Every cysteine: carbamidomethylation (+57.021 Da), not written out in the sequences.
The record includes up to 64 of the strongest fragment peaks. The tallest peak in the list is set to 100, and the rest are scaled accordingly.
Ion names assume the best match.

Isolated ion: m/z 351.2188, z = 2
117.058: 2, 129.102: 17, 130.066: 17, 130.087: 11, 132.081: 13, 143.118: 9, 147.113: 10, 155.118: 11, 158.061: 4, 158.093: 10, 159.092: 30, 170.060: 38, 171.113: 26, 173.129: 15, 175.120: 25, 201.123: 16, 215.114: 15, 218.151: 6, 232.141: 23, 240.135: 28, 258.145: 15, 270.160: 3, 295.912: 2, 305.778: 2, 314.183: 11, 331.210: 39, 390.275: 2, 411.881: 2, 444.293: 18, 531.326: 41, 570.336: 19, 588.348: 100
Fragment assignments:
mz,ion
143.12,a2
158.09,y1-NH3
171.11,b2
173.13,int SL-CO
175.12,y1
201.12,int SL
215.11,y2-NH3
232.14,y2
240.14,b3-H2O
258.15,b3
314.18,y3-NH3
331.21,y3
444.29,y4
531.33,y5
570.34,y6-H2O
588.35,y6
Peptide: LGSLVGR
Confidence: 99%
Also possible: none
Modified residues: none; Formula: C30H56N10O9; Error: -0.2 ppm; Bonds covered: 6 of 6; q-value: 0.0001; Protein: Nucleosome assembly protein (naf-1, F5HGC3); Measured neutral mass: 700.423 Da

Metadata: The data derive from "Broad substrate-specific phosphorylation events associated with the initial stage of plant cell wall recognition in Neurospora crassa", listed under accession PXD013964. The sample derives from Neurospora crassa. enzyme=trypsin. Acquisition was done on Q Exactive.